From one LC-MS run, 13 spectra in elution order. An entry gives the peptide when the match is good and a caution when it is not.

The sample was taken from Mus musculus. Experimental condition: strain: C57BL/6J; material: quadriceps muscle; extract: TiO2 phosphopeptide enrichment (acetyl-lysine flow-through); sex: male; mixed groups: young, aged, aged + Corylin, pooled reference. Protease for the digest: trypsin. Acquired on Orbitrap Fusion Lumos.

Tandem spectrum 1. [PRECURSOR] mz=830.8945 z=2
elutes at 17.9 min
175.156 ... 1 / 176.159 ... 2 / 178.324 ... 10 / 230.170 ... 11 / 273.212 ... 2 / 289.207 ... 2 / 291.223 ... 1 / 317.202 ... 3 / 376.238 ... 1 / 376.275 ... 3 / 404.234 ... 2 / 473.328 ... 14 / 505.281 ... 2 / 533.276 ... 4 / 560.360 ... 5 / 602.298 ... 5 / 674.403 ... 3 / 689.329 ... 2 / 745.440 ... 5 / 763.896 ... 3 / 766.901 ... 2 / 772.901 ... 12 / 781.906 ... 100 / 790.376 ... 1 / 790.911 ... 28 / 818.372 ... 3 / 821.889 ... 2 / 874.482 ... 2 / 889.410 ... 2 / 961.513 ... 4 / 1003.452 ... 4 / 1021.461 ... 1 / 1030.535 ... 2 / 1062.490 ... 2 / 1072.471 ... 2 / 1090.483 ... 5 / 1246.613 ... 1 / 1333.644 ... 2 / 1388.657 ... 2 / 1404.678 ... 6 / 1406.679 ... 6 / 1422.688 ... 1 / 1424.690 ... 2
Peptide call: (+229.16)-SSES(+79.97)SEANSPK(+229.16)
Posterior probability: 98%
Competing matches: none close
Mass error: -0.8 ppm
Backbone bonds with an ion: 10 of 10
Annotation: 230.170 (cleaved tag), 289.207 (a1), 317.202 (b1), 376.238 (a2), 376.275 (y1), 404.234 (b2), 473.328 (y2), 505.281 (a3), 533.276 (b3), 560.360 (y3), 602.298 (b4-H3PO4), 674.403 (y4), 689.329 (b5-H3PO4), 745.440 (y5), 781.906 (precursor-H3PO4++), 818.372 (b6-H3PO4), 821.889 (precursor-H2O++), 874.482 (y6), 889.410 (b7-H3PO4), 961.513 (y7), 1003.452 (b8-H3PO4), 1030.535 (y8-H3PO4), 1090.483 (b9-H3PO4), 1246.613 (y10-H3PO4)

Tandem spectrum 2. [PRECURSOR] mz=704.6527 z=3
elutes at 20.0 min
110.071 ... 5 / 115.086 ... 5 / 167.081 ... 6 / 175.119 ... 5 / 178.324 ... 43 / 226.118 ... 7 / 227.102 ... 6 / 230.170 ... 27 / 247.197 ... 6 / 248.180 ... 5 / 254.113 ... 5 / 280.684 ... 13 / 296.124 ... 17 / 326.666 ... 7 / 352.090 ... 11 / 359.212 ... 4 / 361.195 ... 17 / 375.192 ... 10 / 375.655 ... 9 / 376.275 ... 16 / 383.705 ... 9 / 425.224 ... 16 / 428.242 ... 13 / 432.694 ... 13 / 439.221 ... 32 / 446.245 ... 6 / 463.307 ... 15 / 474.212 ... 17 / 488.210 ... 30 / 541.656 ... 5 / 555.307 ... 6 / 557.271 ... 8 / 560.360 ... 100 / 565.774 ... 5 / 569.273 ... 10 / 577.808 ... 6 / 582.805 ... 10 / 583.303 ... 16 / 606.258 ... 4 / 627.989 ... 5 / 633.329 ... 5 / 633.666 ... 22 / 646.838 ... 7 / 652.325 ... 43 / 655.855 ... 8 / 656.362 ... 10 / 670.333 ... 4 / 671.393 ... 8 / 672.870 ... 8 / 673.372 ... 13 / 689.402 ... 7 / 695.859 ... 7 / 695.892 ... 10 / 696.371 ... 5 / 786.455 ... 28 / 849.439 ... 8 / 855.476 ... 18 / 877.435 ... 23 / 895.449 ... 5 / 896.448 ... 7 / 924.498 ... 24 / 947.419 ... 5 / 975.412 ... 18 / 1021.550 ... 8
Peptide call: (+229.16)-Q(+0.98)SHSPQPS(+79.97)S(+79.97)PEPSK(+229.16)
Posterior probability: 80%
Competing matches: none close
Annotation: 110.071 (imm H), 226.118 (internal-PQ), 227.102 (internal-PE), 230.170 (cleaved tag), 280.684 (y3++), 326.666 (b4-H2O++), 359.212 (b1), 375.192 (b5-H2O++), 376.275 (y1), 439.221 (b6-H2O++), 446.245 (b2), 463.307 (y2), 555.307 (a3), 560.360 (y3), 583.303 (b3), 652.325 (b4-H2O), 670.333 (b4), 671.393 (y4-H2O), 689.402 (y4), 786.455 (y5), 855.476 (y6-H3PO4), 877.435 (b6-H2O), 895.449 (b6)

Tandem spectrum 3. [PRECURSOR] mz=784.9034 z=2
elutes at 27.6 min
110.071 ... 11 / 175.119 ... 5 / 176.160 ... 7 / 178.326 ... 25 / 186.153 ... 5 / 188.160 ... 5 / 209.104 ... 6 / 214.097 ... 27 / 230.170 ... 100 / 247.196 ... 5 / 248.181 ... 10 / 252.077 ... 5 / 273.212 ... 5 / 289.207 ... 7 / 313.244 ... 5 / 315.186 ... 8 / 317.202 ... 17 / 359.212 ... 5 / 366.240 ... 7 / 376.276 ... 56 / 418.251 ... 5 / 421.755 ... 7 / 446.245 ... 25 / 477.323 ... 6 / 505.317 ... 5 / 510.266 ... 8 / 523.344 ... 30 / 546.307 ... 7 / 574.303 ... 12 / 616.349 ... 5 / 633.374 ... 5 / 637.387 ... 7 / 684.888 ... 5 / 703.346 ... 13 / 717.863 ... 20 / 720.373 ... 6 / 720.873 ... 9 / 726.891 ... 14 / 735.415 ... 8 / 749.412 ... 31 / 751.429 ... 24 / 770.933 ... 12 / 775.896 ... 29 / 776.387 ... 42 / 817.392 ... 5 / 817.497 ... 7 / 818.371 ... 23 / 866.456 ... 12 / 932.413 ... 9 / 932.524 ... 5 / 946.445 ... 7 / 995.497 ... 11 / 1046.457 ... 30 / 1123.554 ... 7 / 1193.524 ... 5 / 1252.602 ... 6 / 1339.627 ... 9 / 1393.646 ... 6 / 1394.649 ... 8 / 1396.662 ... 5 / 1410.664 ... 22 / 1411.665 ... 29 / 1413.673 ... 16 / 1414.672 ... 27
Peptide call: (+229.16)-SEQEN(+0.98)NNFK(+229.16)
Posterior probability: 98%
Competing matches: none close
Mass error: +2.5 ppm
Backbone bonds with an ion: 8 of 8
Annotation: 230.170 (cleaved tag), 289.207 (a1), 317.202 (b1), 376.276 (y1), 418.251 (a2), 446.245 (b2), 523.344 (y2), 546.307 (a3), 574.303 (b3), 637.387 (y3), 703.346 (b4), 751.429 (y4), 775.896 (precursor-H2O++), 776.387 (precursor-NH3++), 818.371 (b5), 866.456 (y5), 932.413 (b6), 995.497 (y6), 1046.457 (b7), 1123.554 (y7), 1193.524 (b8), 1252.602 (y8)

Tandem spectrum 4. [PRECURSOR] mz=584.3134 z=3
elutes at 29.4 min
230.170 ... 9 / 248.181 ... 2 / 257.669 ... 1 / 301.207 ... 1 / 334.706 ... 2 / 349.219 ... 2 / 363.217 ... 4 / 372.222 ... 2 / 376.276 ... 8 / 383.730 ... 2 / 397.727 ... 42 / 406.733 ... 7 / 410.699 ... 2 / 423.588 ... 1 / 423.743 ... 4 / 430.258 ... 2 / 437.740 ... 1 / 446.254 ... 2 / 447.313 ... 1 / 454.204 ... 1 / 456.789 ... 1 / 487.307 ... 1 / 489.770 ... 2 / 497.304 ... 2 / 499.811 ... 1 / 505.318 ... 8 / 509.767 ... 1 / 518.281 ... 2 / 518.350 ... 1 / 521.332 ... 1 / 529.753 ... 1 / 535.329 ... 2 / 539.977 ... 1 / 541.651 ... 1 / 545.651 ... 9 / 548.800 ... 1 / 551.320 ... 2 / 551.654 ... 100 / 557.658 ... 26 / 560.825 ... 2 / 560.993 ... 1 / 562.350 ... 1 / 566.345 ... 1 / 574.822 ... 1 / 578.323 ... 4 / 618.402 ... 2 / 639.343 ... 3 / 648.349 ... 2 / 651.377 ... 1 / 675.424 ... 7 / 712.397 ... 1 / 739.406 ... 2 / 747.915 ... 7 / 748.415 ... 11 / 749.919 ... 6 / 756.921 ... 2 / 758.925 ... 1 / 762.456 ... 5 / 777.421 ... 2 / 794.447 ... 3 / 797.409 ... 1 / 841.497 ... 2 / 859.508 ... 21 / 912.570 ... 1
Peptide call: (+229.16)-ARGPGGSPS(+79.97)GLQ(+0.98)K(+229.16)
Posterior probability: 90%
Competing matches: none close
Mass error: +0.2 ppm
Backbone bonds with an ion: 9 of 12
Annotation: 230.170 (cleaved tag), 257.669 (b3++), 301.207 (b1), 334.706 (b5++), 363.217 (b6++), 376.276 (y1), 397.727 (b7-H2O++), 406.733 (b7++), 446.254 (b8-H2O++), 487.307 (y2-H2O), 489.770 (b9-H3PO4++), 497.304 (b3-NH3), 505.318 (y2), 518.281 (b10-H3PO4++), 529.753 (b9-H2O++), 551.654 (precursor-H3PO4+++), 574.822 (b11-H3PO4++), 618.402 (y3), 639.343 (b12-H3PO4++), 651.377 (b5-NH3), 675.424 (y4), 794.447 (b7-H2O), 841.497 (y6-H3PO4)

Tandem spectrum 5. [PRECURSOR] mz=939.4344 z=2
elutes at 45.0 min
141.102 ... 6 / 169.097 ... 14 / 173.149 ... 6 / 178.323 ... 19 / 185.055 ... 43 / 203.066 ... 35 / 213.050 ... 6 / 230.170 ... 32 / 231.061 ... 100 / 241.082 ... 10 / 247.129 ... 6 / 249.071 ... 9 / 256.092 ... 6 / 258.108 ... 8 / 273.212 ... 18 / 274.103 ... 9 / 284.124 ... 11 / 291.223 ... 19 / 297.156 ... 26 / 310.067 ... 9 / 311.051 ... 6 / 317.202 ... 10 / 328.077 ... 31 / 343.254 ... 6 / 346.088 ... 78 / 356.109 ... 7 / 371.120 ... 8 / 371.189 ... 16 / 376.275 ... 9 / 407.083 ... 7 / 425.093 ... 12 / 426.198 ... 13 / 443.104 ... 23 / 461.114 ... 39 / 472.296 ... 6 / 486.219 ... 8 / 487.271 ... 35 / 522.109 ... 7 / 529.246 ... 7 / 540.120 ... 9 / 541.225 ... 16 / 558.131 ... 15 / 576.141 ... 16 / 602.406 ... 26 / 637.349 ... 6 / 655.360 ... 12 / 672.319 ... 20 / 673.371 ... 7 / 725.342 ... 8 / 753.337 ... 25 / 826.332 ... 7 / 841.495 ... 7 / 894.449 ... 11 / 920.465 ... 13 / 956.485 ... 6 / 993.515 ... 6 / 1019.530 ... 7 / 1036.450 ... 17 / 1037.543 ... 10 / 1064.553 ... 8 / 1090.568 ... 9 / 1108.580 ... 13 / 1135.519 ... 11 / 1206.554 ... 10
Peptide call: (+229.16)-STS(+79.97)PAPADVAPAQEDL
Posterior probability: 75%
Competing matches: (+229.16)-ST(+79.97)SPAPADVAPAQEDL [10%]
The doubt is over which residue is modified.
Annotation (best match): 230.170 (cleaved tag), 247.129 (y2), 317.202 (b1), 486.219 (y4-H2O), 487.271 (b3-H3PO4), 655.360 (b5-H3PO4), 672.319 (y6), 725.342 (y7-H2O), 753.337 (b5), 1036.450 (b8), 1037.543 (b9-H3PO4), 1108.580 (b10-H3PO4), 1135.519 (b9), 1206.554 (b10)

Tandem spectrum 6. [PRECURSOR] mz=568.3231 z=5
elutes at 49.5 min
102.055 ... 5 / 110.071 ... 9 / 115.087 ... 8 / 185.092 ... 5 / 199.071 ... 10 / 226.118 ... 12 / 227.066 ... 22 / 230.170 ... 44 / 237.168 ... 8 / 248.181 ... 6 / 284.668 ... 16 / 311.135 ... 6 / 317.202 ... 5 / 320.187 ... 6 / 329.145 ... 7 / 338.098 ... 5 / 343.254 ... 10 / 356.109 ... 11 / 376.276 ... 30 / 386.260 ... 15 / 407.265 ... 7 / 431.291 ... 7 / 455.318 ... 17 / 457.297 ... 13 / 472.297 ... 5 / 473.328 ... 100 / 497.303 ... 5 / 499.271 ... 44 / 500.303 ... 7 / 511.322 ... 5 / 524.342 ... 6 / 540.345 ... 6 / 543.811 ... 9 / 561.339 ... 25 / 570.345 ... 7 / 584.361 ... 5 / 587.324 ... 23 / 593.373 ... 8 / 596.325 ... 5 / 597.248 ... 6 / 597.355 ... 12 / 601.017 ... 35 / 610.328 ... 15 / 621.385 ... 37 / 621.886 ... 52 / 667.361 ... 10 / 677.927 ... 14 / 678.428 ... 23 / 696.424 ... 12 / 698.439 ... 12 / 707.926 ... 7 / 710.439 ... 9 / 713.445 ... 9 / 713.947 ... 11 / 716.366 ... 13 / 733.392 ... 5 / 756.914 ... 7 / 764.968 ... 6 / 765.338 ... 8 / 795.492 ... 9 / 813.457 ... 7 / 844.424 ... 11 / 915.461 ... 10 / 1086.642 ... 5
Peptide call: (+229.16)-EAS(+79.97)PAPK(+229.16)PPVLVSPSGSPQPK(+229.16)
Posterior probability: 90%
Competing matches: none close
Mass error: +2.9 ppm
Backbone bonds with an ion: 8 of 20
Annotation: 102.055 (imm E), 230.170 (cleaved tag), 237.168 (y2++), 329.145 (internal-SPSG), 376.276 (y1), 407.265 (internal-PPVL), 455.318 (y2-H2O), 473.328 (y2), 499.271 (b3-H3PO4), 561.339 (b7-H3PO4++), 584.361 (y3-NH3), 596.325 (b4-H3PO4), 597.248 (b3), 610.328 (b7++), 667.361 (b5-H3PO4), 698.439 (y4), 707.926 (b10-H3PO4++), 756.914 (b10++), 765.338 (b5), 813.457 (b11++)

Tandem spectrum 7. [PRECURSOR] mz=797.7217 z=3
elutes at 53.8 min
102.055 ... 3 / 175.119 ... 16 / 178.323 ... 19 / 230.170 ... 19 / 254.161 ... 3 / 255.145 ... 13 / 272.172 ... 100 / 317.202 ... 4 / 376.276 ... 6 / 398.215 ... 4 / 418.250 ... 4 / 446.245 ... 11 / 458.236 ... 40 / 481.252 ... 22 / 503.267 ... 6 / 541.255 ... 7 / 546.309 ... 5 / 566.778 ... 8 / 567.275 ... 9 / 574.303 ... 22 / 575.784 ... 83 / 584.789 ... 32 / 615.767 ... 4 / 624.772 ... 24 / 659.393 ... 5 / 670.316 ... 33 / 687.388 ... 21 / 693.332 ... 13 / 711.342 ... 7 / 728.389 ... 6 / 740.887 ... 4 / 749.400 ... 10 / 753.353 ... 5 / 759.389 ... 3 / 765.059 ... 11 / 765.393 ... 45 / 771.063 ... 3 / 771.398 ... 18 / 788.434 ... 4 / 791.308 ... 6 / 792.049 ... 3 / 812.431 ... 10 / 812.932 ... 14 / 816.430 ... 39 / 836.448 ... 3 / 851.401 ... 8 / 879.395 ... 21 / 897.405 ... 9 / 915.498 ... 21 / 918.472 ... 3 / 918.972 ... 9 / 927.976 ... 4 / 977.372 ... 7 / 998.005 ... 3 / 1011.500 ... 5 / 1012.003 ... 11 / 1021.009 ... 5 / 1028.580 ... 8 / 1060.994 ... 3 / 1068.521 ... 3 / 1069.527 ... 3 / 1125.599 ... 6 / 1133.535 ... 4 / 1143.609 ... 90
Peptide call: (+229.16)-SEGALQ(+0.98)VLDPGS(+79.97)RTPDGEPR
Posterior probability: 90%
Competing matches: none close
Mass error: +4.8 ppm
Backbone bonds with an ion: 13 of 19
Annotation: 102.055 (imm E), 175.119 (y1), 230.170 (cleaved tag), 254.161 (y2-H2O), 255.145 (y2-NH3), 272.172 (y2), 317.202 (b1), 418.250 (a2), 446.245 (b2), 458.236 (y4), 503.267 (b3), 546.309 (a4), 574.303 (b4), 575.784 (y11-H3PO4++), 615.767 (y11-H2O++), 624.772 (y11++), 659.393 (a5), 670.316 (y6), 687.388 (b5), 753.353 (y7-H2O), 765.059 (precursor-H3PO4+++), 788.434 (a6), 792.049 (precursor-NH3+++), 812.431 (b14-H3PO4++), 812.932 (b14-H3PO4++ iso1), 816.430 (b6), 915.498 (b7), 918.472 (b16-H3PO4++), 1011.500 (b18-H3PO4++), 1012.003 (b18-H3PO4++ iso1), 1028.580 (b8), 1125.599 (b9-H2O), 1143.609 (b9)

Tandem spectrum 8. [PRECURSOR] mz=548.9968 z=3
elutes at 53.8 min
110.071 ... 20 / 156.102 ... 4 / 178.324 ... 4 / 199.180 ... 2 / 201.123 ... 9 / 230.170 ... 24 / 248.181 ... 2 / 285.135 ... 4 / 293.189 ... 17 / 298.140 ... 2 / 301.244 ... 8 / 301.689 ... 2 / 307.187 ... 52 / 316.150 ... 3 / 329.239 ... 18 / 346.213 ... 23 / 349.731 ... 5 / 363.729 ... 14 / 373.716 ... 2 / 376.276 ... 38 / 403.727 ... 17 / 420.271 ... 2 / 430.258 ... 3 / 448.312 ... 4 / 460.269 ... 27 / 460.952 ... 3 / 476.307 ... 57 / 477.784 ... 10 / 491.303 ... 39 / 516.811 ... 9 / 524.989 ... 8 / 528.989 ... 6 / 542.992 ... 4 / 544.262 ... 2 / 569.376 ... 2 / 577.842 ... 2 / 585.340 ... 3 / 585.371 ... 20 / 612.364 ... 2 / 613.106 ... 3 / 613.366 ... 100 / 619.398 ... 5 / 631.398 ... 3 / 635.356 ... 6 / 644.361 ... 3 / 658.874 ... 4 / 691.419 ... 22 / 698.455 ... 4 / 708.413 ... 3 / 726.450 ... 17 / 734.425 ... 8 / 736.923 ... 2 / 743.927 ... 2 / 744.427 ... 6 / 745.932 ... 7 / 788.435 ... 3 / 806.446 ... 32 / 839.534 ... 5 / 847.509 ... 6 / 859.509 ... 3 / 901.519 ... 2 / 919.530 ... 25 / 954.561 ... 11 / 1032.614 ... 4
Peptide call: (+229.16)-VFHILDK(+72.02)DK(+229.16)
Posterior probability: 75%
Competing matches: none close
Annotation: 110.071 (imm H), 230.170 (cleaved tag), 285.135 (internal-FH), 301.244 (a1), 307.187 (b3++), 316.150 (internal-DK(+72.02)), 329.239 (b1), 346.213 (y3++), 363.729 (b4++), 376.276 (y1), 403.727 (y4++), 420.271 (b5++), 448.312 (a2), 460.269 (y5++), 476.307 (b2), 477.784 (b6++), 491.303 (y2), 516.811 (y6++), 542.992 (precursor-H2O+++), 544.262 (internal-LDK(+72.02)D), 577.842 (b7++), 585.340 (y7++), 585.371 (a3), 613.366 (b3), 635.356 (b8++), 658.874 (y8++), 691.419 (y3), 698.455 (a4), 726.450 (b4), 788.435 (y4-H2O), 806.446 (y4), 839.534 (b5), 901.519 (y5-H2O), 919.530 (y5), 954.561 (b6), 1032.614 (y6)

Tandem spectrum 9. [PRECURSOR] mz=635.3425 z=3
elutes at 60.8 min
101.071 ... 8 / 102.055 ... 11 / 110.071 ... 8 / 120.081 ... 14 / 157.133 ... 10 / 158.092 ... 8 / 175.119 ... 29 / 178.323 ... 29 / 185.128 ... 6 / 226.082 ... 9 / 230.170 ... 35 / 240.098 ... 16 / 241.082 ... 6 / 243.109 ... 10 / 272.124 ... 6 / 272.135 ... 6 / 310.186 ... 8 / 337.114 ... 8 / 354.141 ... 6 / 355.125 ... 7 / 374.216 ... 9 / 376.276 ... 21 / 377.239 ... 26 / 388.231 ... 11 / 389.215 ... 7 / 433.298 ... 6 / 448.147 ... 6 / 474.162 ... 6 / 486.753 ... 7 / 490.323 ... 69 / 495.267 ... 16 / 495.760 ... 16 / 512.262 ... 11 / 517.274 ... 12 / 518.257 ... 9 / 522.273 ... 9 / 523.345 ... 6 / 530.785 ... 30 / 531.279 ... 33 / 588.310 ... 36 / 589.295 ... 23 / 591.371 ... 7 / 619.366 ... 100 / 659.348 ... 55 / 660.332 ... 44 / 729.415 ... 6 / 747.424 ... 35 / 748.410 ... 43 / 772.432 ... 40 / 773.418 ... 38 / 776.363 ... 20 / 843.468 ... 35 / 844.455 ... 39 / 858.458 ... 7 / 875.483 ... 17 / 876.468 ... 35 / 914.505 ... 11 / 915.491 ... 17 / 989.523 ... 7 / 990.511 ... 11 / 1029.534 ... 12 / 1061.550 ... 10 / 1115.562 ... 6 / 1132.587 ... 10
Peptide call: (+229.16)-FLEQQN(+0.98)AALAAEVNR
Posterior probability: 80%
Competing matches: (+229.16)-FLEQQ(+0.98)NAALAAEVNR [15%]
The doubt is over which residue is modified.
Annotation (best match): 101.071 (imm Q), 102.055 (imm E), 120.081 (imm F), 157.133 (internal-AL-CO), 158.092 (y1-NH3), 175.119 (y1), 185.128 (internal-AL), 230.170 (cleaved tag), 272.124 (internal-AAE), 272.135 (y2-NH3), 377.239 (b1), 388.231 (y3), 490.323 (b2), 517.274 (y4), 588.310 (y5), 591.371 (a3), 619.366 (b3), 659.348 (y6), 729.415 (b4-H2O), 747.424 (b4), 772.432 (y7), 843.468 (y8), 858.458 (b5-NH3), 875.483 (b5), 914.505 (y9), 990.511 (b6), 1029.534 (y10), 1061.550 (b7), 1115.562 (b8-NH3), 1132.587 (b8)

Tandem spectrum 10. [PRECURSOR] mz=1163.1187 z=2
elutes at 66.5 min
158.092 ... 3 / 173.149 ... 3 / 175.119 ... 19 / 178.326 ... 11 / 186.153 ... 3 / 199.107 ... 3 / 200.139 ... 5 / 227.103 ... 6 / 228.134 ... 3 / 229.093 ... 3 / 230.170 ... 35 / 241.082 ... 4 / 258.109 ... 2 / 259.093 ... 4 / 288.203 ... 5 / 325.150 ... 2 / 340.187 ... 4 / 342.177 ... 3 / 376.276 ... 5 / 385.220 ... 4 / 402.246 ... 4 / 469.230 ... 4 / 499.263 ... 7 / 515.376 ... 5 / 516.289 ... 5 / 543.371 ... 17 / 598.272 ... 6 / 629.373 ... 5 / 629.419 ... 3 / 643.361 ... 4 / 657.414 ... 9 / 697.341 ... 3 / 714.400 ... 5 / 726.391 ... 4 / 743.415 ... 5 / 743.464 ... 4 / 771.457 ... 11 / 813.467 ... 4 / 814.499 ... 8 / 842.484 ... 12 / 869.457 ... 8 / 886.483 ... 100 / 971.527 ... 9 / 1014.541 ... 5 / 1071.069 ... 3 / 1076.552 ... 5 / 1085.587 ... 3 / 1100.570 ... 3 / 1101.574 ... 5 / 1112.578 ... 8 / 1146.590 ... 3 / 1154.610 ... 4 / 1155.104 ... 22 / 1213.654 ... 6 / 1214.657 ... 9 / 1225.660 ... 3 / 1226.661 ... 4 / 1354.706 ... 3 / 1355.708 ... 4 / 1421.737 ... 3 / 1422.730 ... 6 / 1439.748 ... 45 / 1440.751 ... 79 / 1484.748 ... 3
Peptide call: (+229.16)-IK(+72.02)NNDPELEEVNLNNIR
Posterior probability: 75%
Competing matches: none close
Annotation: 158.092 (y1-NH3), 175.119 (y1), 199.107 (internal-PE-CO), 200.139 (internal-NL-CO), 227.103 (internal-PE), 228.134 (internal-NL), 229.093 (internal-NN), 230.170 (cleaved tag), 241.082 (internal-EE-H2O), 259.093 (internal-EE), 288.203 (y2), 340.187 (internal-PEL), 342.177 (internal-NLN), 385.220 (y3-NH3), 402.246 (y3), 469.230 (internal-PELE), 499.263 (y4-NH3), 515.376 (a2), 516.289 (y4), 543.371 (b2), 598.272 (internal-PELEE), 629.373 (y5), 629.419 (a3), 657.414 (b3), 697.341 (internal-PELEEV), 726.391 (y6-NH3), 743.415 (y6), 743.464 (a4), 771.457 (b4), 842.484 (y7), 869.457 (b5-NH3), 886.483 (b5), 971.527 (y8), 1100.570 (y9), 1112.578 (b7), 1154.610 (precursor-NH3++), 1213.654 (y10), 1225.660 (b8), 1226.661 (b8 iso1), 1354.706 (b9), 1355.708 (b9 iso1), 1421.737 (y12-H2O), 1422.730 (y12-NH3), 1439.748 (y12)

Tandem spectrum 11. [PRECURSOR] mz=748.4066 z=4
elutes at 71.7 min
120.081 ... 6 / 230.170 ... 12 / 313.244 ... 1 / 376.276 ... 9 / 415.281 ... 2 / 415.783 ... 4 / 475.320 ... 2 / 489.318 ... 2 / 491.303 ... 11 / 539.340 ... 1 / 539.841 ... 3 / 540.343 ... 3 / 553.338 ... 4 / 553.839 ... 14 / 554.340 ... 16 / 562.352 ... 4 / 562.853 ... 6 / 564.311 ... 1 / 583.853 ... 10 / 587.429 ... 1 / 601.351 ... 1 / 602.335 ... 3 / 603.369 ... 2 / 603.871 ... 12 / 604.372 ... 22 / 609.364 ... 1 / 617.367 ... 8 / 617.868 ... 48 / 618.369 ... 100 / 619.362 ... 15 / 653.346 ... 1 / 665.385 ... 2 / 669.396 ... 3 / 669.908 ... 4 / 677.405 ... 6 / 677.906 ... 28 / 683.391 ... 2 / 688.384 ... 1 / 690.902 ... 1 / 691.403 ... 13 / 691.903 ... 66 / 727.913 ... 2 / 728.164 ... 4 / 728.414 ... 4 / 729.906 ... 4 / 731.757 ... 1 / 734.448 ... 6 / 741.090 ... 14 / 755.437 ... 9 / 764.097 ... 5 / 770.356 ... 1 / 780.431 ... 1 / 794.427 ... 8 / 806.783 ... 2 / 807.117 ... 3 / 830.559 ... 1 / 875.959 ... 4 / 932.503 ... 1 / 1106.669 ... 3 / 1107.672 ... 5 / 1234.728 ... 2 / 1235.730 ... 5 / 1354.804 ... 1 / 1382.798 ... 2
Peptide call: (+229.16)-FK(+229.16)VFADYEEYIK(+229.16)C(+45.99)QDK(+229.16) selected as M+2
Posterior probability: 98%
Competing matches: none close
Backbone bonds with an ion: 10 of 15
Annotation: 120.081 (imm F), 230.170 (cleaved tag), 376.276 (y1), 491.303 (y2), 583.853 (b6++), 601.351 (y3-H2O), 602.335 (y3-NH3), 619.362 (y3), 665.385 (b7++), 729.906 (b8++), 741.090 (b12+++), 794.427 (b9++), 875.959 (b10++), 932.503 (b11++)

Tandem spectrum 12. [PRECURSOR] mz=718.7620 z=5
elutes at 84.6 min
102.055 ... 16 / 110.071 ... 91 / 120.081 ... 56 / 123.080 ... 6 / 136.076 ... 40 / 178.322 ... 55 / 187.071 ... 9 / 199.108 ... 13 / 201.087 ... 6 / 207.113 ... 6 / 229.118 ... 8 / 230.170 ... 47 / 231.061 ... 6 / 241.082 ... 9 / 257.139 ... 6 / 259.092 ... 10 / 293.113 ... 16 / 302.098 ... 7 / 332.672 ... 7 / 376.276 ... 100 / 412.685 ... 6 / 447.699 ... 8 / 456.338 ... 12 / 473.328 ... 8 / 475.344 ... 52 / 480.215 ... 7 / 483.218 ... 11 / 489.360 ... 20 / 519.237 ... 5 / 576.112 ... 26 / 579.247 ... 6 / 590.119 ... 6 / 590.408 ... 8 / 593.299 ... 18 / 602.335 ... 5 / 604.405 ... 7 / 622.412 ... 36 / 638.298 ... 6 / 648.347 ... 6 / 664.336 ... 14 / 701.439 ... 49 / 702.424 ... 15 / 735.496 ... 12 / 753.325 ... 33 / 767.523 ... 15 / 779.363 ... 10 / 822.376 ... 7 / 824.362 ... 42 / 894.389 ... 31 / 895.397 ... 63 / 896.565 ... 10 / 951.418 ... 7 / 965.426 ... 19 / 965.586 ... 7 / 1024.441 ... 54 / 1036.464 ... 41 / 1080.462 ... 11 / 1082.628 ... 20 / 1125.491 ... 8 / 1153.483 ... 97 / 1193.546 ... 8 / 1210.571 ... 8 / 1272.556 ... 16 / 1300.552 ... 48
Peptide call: (+229.16)-C(+45.99)TLADDAAYEVAVQDEK(+229.16)C(+45.99)FTELFVK(+229.16) selected as M+2
Posterior probability: 95%
Competing matches: none close
Backbone bonds with an ion: 12 of 24
Annotation: 102.055 (imm E), 120.081 (imm F), 136.076 (imm Y), 230.170 (cleaved tag), 302.098 (internal-ADD), 376.276 (y1), 475.344 (y2), 480.215 (b2), 593.299 (b3), 602.335 (internal-DEK(+229.16)), 604.405 (y3-H2O), 622.412 (y3), 664.336 (b4), 735.496 (y4), 779.363 (b5), 894.389 (b6), 895.397 (b6 iso1), 965.426 (b7), 965.586 (y6), 1036.464 (b8)

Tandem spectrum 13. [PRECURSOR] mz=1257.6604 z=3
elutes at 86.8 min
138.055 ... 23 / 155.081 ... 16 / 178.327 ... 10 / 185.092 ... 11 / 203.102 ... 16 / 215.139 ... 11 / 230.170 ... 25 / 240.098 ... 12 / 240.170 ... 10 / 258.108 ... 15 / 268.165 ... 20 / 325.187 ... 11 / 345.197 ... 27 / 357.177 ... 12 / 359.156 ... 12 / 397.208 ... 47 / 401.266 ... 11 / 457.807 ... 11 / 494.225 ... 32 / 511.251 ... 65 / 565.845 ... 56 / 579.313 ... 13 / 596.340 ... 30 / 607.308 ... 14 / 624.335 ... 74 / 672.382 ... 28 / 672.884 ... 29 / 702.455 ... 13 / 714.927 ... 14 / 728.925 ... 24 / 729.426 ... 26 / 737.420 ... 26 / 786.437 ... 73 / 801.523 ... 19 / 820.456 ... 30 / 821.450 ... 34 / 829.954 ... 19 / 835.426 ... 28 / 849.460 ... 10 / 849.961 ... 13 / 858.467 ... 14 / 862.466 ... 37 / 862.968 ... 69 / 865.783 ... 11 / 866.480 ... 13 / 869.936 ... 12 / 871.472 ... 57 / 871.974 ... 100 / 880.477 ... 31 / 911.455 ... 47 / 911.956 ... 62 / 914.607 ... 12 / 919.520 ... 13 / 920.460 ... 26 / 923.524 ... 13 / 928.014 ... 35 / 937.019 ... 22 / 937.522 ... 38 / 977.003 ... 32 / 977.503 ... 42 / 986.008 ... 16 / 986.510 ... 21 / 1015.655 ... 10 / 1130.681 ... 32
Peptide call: (+229.16)-DK(+229.16)VLTDSGS(+79.97)LDSTIPGIENIITVTTEQLTTA
Posterior probability: 55%
Competing matches: (+229.16)-DK(+229.16)VLTDS(+79.97)GSLDSTIPGIENIITVTTEQLTTA [35%]
The doubt is over which residue is modified.
Annotation (best match): 230.170 (cleaved tag), 268.165 (internal-IPG), 345.197 (b1), 357.177 (internal-IEN), 359.156 (internal-TEQ), 397.208 (internal-PGIE), 401.266 (b3++), 457.807 (b4++), 511.251 (internal-PGIEN), 565.845 (b6++), 624.335 (internal-PGIENI), 672.382 (b9-H3PO4++), 672.884 (b9-H3PO4++ iso1), 702.455 (b2), 728.925 (b10-H3PO4++), 729.426 (b10-H3PO4++ iso1), 786.437 (b11-H3PO4++), 801.523 (b3), 829.954 (b12-H3PO4++), 835.426 (b11++), 869.936 (b12-H2O++), 880.477 (b13-H3PO4++), 914.607 (b4), 920.460 (b13-H2O++), 937.019 (b14-H3PO4++), 937.522 (b14-H3PO4++ iso1), 977.003 (b14-H2O++), 977.503 (b14-NH3++), 986.008 (b14++), 986.510 (b14++ iso1), 1015.655 (b5), 1130.681 (b6)